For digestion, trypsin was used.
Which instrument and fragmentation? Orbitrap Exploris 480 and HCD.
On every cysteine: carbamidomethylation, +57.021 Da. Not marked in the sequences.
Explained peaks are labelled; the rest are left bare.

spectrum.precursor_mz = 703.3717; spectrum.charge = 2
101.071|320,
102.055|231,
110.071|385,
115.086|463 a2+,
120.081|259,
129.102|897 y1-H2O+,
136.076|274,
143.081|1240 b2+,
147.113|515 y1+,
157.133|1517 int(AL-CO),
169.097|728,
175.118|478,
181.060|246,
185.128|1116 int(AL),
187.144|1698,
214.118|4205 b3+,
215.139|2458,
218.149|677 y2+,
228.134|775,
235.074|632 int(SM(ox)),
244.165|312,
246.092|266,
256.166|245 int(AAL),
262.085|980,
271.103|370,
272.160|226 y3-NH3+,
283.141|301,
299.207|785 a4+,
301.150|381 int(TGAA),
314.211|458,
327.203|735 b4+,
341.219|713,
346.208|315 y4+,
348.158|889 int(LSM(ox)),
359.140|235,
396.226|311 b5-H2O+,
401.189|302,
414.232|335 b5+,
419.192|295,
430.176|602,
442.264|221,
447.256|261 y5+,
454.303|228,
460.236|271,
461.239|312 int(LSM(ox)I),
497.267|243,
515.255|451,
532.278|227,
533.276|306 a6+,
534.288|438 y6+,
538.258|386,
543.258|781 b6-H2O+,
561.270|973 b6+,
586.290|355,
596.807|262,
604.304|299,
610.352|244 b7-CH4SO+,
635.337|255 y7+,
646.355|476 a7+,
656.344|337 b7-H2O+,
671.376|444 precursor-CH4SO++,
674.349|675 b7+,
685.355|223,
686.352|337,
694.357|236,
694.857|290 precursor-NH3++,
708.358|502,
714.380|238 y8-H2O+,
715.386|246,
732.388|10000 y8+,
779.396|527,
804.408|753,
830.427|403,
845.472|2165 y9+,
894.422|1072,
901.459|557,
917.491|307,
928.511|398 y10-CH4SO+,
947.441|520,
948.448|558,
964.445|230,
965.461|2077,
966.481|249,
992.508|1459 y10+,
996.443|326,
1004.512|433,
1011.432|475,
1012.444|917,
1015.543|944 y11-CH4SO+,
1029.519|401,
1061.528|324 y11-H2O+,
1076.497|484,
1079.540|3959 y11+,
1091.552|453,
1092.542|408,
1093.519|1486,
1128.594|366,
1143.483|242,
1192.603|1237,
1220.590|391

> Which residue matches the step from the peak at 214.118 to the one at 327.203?
Observed 113.085, residue mass 113.084, matched to leucine or isoleucine (L/I).

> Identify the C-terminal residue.
It is lysine (K).

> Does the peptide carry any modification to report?
Yes. To report: oxidation on M6.

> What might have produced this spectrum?
AAALSM(ox)IPTSTGAAK
Assignment confidence: 99%
Other candidates: none in contention

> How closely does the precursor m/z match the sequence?
Since the calculated m/z is 703.3714, the error works out to +0.4 ppm.